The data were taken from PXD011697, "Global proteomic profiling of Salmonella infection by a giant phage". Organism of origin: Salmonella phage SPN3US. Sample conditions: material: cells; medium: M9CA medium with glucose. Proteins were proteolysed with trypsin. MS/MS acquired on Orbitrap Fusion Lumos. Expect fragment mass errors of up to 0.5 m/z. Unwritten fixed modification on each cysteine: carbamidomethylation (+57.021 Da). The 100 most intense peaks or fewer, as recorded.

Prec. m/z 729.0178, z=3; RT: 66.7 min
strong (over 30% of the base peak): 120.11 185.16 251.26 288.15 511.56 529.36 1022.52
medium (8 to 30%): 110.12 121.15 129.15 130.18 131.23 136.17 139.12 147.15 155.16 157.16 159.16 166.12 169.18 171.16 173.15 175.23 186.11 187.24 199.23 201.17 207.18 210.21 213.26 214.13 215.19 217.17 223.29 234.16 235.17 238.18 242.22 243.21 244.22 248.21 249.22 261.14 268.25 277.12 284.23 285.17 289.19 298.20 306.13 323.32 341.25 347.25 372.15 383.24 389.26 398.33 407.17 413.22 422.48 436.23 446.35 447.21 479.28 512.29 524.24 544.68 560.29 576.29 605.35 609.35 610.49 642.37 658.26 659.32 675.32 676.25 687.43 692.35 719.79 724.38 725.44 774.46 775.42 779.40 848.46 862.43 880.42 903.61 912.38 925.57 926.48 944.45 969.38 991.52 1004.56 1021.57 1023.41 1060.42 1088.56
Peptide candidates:
1. LALQFRPDNGFM[+15.9949]SSTDVDR: 0.99
Mods: oxidation on M12
Molecular formula: C93H145N27O32S
Theoretical neutral mass: 2184.0270 Da
Mass error: +2.1 ppm
Intensity explained: 19%
Cleavages seen: 8 of 18
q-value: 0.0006
Taxon: Salmonella phage
Order not shown by the fragments: L1-A2, F5-M12, T15-D16, V17-D18
Annotation: 120.11 F immonium | 157.16 a2 or y1-18 | 175.23 y1 | 185.16 b2 | 298.20 b3 | 389.26 y3 | 605.35 y5 | 692.35 y6 | 779.40 y7 | 880.42 y15(2+) | 944.45 y16(2+)